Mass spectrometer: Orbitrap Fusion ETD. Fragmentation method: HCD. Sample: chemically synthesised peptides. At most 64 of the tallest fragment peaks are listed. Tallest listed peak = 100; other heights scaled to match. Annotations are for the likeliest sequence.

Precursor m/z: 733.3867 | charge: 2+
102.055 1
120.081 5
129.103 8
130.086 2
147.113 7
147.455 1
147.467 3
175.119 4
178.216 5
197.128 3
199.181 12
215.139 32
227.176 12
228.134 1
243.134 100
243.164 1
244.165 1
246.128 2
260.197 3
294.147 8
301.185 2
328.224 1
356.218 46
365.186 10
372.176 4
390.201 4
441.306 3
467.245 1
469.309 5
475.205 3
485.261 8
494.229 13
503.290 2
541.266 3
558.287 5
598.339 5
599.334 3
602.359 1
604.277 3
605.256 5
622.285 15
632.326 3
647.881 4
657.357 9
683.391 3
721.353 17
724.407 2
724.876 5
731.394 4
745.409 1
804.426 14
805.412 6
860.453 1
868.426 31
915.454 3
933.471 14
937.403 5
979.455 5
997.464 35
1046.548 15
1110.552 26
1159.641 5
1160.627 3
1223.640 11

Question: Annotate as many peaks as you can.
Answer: E immonium = 102.06 | F immonium = 120.08 | y1-18 = 129.10 | y1-17 = 130.09 | y1 = 147.11 | int. IL-28 = 199.18 | a2 = 215.14 | int. IL = 227.18 | int. VQ = 228.13 | b2 = 243.13 | y2 = 294.15 | y3-64 = 301.19 | a3 = 328.22 | b3 = 356.22 | y3 = 365.19 | int. LEF = 390.20 | a4 = 441.31 | b4 = 469.31 | int. EILE = 485.26 | y4 = 494.23 | int. ILEF = 503.29 | y5-64 = 558.29 | b5 = 598.34 | b5+i = 599.33 | y5-18 = 604.28 | y5-17 = 605.26 | y5 = 622.29 | y6-64 = 657.36 | y6 = 721.35 | prec-17^2 = 724.88 | b6 = 745.41 | y7-64 = 804.43 | y7 = 868.43 | y8-64 = 933.47 | y8-18 = 979.46 | y8 = 997.46 | y9-64 = 1046.55 | y9 = 1110.55 | y10-64 = 1159.64 | y10-64+i = 1160.63 | y10 = 1223.64

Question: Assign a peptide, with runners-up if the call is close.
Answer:
#1 LEILEFVQEAM[Oxidation]K | 99%